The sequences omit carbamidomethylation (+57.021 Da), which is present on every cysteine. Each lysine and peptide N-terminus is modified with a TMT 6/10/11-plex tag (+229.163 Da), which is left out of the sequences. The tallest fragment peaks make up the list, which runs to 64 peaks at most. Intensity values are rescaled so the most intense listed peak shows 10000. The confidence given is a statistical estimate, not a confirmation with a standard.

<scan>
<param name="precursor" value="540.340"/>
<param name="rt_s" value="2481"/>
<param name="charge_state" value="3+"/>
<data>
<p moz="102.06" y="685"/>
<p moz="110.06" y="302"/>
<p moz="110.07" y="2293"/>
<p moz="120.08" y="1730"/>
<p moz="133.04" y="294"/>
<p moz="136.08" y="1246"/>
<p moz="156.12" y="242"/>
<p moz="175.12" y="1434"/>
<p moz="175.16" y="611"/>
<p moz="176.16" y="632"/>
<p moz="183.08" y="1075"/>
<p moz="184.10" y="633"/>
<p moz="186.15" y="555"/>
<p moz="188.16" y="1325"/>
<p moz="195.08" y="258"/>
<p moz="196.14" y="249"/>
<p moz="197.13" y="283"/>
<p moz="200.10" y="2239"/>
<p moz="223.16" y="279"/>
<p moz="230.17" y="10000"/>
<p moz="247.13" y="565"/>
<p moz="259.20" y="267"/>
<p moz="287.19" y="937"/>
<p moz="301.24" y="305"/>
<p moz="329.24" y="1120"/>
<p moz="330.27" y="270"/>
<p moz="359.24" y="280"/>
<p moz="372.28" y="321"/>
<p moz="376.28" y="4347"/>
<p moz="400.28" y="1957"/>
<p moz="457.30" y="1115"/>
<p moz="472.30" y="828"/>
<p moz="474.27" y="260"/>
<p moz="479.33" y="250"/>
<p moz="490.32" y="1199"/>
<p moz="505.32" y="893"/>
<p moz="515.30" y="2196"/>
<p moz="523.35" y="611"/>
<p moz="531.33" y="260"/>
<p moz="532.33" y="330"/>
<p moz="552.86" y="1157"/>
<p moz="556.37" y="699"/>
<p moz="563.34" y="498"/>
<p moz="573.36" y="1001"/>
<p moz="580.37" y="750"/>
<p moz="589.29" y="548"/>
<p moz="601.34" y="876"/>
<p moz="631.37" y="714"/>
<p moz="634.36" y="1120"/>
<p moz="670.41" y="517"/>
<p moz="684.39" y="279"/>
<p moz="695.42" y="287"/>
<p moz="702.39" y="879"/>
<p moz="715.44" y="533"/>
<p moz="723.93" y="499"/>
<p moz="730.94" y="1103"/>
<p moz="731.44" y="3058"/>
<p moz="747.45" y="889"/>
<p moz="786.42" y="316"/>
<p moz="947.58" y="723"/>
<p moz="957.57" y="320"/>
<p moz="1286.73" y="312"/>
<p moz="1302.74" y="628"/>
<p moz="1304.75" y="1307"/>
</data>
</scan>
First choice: GLDKLEEK [very strong, 99%]
Modified residues: only the fixed ones; Formula: C64[13C]12H130N13[15N]3O21; Theoretical neutral mass: 1617.9910 Da; Explained intensity: 39%; From protein: Perilipin-5 (Plin5, Q8BVZ1); Protein's organism: Mus musculus; Measured neutral mass: 1617.998 Da
Ions assigned:
376.28: y1
505.32: y2
634.36: y3
747.45: y4
552.86: y5(2+)
287.19: b1
400.28: b2
515.30: b3
259.20: a1
372.28: a2
102.06: E immonium
230.17: cleaved tag

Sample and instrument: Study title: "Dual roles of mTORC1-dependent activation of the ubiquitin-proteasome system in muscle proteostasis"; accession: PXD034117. Species sampled: Mus musculus. The sample: material: skeletal muscle. Enzyme: trypsin. The instrument in this experiment was Q Exactive HF.